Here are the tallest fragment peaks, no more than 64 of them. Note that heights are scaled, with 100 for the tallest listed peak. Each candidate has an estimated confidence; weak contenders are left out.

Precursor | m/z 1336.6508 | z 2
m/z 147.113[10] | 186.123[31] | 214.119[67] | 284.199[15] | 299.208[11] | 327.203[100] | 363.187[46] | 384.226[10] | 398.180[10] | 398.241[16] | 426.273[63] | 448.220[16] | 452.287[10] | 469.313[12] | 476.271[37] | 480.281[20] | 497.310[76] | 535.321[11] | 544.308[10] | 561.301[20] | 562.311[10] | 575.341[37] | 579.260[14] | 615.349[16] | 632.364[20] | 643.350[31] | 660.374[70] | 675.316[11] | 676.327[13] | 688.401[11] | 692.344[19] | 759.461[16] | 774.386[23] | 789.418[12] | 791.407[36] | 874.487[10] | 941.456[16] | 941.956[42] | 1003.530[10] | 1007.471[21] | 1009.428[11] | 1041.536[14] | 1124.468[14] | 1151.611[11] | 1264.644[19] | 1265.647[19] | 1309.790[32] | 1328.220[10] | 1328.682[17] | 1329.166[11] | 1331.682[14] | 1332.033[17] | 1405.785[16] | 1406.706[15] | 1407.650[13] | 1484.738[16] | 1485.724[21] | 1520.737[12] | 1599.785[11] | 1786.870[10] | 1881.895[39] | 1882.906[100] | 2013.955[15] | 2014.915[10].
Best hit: NVLVAYMPWNGYNFEDAIVISEK
Certainty: good
Modified residues: none | Calculated monoisotopic mass: 2671.2992 Da | Precursor mass error: -4.6 ppm | Share of listed intensity explained: 56% | From protein: DNA-directed RNA polymerase subunit beta (rpoB, B2UQY2) | Species: Akkermansia muciniphila | Observed mass: 2671.287 Da
Identified fragments:
- 147.113: y1
- 186.123: a2
- 214.119: b2
- 284.199: int(LVA)
- 299.208: a3
- 327.203: b3
- 363.187: y3
- 398.180: int(PWN)
- 426.273: b4
- 469.313: a5
- 476.271: y4
- 480.281: b5-NH3
- 497.310: b5
- 575.341: y5
- 643.350: b6-NH3
- 660.374: b6
- 759.461: y7
- 774.386: b7-NH3
- 791.407: b7
- 874.487: y8
- 941.456: y16²⁺
- 1003.530: y9
- 1264.644: y11
- 1265.647: y11 13C
- 1484.738: y13
- 1881.895: y16

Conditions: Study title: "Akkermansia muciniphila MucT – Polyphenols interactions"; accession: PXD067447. Organism of origin: Akkermansia muciniphila ATCC BAA-835. Conditions of this sample: strain: MucT (ATCC BAA-835); material: cells; medium: basal medium; treatment: vehicle control; time: 12 h. Protease used: trypsin. Instrument: Orbitrap Exploris 480, HCD.